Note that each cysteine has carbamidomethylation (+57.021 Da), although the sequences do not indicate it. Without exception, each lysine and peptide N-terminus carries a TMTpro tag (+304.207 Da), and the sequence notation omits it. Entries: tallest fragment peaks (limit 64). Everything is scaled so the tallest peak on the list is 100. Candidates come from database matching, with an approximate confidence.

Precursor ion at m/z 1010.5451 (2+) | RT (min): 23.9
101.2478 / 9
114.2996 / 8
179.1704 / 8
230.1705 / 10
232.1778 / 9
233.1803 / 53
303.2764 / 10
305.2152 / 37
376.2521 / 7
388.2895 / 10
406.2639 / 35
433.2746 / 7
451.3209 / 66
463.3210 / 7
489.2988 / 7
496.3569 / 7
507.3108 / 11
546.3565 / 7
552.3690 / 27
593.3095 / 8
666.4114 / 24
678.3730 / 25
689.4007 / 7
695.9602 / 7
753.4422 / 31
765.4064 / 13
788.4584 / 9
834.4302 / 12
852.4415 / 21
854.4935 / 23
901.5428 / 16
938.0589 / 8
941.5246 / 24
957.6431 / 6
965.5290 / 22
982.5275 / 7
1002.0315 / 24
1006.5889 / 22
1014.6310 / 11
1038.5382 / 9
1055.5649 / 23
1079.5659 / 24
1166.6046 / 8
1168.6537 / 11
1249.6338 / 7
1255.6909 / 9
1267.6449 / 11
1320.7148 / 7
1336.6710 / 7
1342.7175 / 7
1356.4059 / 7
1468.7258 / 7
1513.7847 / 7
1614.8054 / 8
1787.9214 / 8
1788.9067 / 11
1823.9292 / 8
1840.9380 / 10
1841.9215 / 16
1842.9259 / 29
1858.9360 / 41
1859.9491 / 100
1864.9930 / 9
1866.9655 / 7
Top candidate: TTGNSSLNSTSNTK - 0.99
Calculated monoisotopic mass: 2019.0730 Da
Matched intensity: 51%
Bond coverage: 12 of 13
Source protein: Zinc finger RNA-binding protein (ZFR, Q96KR1)
Neutral mass: 2019.076 Da
Order not shown by the fragments: G3-N4
Assigned peaks:
y1 +K 451.3209
y2 +T 552.3690
y3 +N 666.4114
y4 +S 753.4422
y5 +T 854.4935
y6 +S 941.5246
y7 +N 1055.5649
y8 +L 1168.6537
y9 +S 1255.6909
y10 +S 1342.7175
y12 +GN 1513.7847
b1 +T 406.2639
b2 +T 507.3108
b4 +GN 678.3730
b5 +S 765.4064
b6 +S 852.4415
b7 +L 965.5290
b8 +N 1079.5659
b9 +S 1166.6046
b10 +T 1267.6449
b12 +SN 1468.7258
y7-17 1038.5382
b2-18 489.2988
b6-18 834.4302
b10-18 1249.6338
b11-18 1336.6710
precursor-17^2+ 1002.0315
intact tag 305.2152

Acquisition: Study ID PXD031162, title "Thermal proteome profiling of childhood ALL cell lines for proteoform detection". The sample under study is from Homo sapiens. The sample: material: cells; health: childhood B cell precursor acute lymphoblastic leukemia; extract: soluble protein after heat treatment; fraction: 57. Proteins were subjected to digestion with trypsin. MS instrument: Q Exactive HF | fragmentation: HCD.